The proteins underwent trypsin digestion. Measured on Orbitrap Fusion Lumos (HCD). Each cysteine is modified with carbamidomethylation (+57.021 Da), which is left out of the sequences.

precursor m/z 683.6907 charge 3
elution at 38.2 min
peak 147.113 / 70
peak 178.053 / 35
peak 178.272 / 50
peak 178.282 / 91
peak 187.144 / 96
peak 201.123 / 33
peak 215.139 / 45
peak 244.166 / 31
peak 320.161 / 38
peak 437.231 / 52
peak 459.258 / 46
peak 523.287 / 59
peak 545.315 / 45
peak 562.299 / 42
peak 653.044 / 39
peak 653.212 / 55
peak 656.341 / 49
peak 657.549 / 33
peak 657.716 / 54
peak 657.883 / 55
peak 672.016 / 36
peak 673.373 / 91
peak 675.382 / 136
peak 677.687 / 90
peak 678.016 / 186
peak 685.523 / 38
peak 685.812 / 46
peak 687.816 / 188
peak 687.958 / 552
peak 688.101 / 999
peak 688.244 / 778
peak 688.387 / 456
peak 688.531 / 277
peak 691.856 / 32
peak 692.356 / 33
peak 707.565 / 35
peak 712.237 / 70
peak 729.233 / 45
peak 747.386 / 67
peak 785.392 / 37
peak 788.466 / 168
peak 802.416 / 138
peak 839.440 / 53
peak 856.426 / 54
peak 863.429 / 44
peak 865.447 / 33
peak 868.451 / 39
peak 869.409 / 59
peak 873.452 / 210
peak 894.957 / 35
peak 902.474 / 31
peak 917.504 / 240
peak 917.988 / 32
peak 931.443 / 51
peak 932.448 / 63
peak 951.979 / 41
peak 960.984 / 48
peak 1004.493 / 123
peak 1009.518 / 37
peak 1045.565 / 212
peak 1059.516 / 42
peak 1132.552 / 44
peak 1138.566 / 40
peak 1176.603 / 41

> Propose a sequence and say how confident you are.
{"YRLELLEQMAEQQRNK": "99%"}

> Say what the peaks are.
147.113 → y1
437.231 → y7^2
459.258 → b7^2
523.287 → b8^2
545.315 → y4
562.299 → b4
656.341 → y5-NH3
673.373 → y5
675.382 → b5
677.687 → precursor-H2O^3
678.016 → precursor-NH3^3
785.392 → y6-NH3
788.466 → b6
802.416 → y6
856.426 → y7-NH3
865.447 → y14^2
873.452 → y7
894.957 → b14^2
917.504 → b7
951.979 → b15^2
1004.493 → y8
1045.565 → b8
1132.552 → y9
1176.603 → b9